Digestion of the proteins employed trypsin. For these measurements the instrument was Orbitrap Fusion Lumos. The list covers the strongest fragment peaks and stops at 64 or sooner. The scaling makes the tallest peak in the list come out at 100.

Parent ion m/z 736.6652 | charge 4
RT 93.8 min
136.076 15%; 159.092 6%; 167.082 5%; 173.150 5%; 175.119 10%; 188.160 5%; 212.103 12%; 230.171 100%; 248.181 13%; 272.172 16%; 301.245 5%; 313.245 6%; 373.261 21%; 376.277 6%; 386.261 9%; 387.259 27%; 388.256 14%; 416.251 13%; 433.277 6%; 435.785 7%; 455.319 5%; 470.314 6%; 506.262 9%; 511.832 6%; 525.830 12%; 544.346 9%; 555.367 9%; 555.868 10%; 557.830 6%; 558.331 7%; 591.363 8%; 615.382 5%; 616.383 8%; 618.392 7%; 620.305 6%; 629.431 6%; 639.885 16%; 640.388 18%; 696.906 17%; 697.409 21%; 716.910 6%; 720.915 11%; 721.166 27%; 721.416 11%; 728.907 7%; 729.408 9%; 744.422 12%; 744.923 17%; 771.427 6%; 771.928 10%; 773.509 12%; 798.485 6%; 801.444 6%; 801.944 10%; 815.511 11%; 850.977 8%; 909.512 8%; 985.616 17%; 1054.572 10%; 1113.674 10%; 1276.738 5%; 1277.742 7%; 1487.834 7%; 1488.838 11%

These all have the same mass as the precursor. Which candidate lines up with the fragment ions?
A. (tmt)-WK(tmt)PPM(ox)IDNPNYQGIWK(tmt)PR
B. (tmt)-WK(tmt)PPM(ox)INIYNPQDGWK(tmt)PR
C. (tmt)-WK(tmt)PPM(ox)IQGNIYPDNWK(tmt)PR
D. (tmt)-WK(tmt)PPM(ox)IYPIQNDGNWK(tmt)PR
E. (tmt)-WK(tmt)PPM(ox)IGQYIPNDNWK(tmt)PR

Answer: A

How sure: near certain
Fragment ions: y1+ = 175.12 | y2+ = 272.17 | y3+ = 629.43 | y4+ = 815.51 | y6+ = 985.62 | y7+ = 1113.67 | y8+ = 1276.74 | y10+ = 1487.83 | y10++ = 744.42 | y11++ = 801.44 | b1+ = 416.25 | b2+ = 773.51 | b2++ = 387.26 | b3++ = 435.79 | b5++ = 557.83 | b8++ = 728.91 | y4-NH3+ = 798.49 | a1+ = 388.26 | immonium Y = 136.08 | immonium W = 159.09 | intact tag = 230.17 | b5++ M+1 = 558.33 | b8++ M+1 = 729.41 | y10++ M+1 = 744.92 | y11++ M+1 = 801.94 | y8+ M+1 = 1277.74 | y10+ M+1 = 1488.84